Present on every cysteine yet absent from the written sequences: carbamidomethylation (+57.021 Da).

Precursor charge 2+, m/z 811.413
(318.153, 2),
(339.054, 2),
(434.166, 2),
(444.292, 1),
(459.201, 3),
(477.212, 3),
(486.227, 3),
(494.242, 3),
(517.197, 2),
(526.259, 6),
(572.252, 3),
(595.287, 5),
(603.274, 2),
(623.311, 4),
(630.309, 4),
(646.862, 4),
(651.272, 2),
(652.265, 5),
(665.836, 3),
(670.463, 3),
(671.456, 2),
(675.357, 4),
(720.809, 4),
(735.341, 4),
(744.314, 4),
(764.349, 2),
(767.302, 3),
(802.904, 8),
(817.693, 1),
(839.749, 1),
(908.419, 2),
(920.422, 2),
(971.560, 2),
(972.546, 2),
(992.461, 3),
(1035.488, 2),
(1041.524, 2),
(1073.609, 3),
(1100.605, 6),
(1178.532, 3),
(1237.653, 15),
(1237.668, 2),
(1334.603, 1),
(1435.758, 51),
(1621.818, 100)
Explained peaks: [(444.292, "y4+"), (651.272, "b6+"), (670.463, "y6+"), (802.904, "precursor-NH3++"), (971.560, "y9+"), (1100.605, "y10+"), (1178.532, "b11+"), (1237.653, "y11+"), (1435.758, "y13+"), (1621.818, "precursor+")]
Interpretation: ADPTHEGEDLLAVVR
Est. probability: 0.90
Modifications: none
Elemental formula: C69H112N20O25
Calculated mass: 1620.8107 Da
Intensity explained: 65%
Source protein: Malic enzyme (CHLRE_06g268750v5, A0A2K3DN65)
Location: 423-437

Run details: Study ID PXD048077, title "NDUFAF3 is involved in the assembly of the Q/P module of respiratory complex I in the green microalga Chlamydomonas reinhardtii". The specimen is from Chlamydomonas reinhardtii. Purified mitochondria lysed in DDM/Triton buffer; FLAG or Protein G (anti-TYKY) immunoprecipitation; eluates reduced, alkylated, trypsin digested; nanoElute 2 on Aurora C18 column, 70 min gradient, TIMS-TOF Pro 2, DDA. Sample conditions: material: purified mitochondria; extract: immunoprecipitation eluate. The protease used was trypsin. MS/MS acquired on Q Exactive.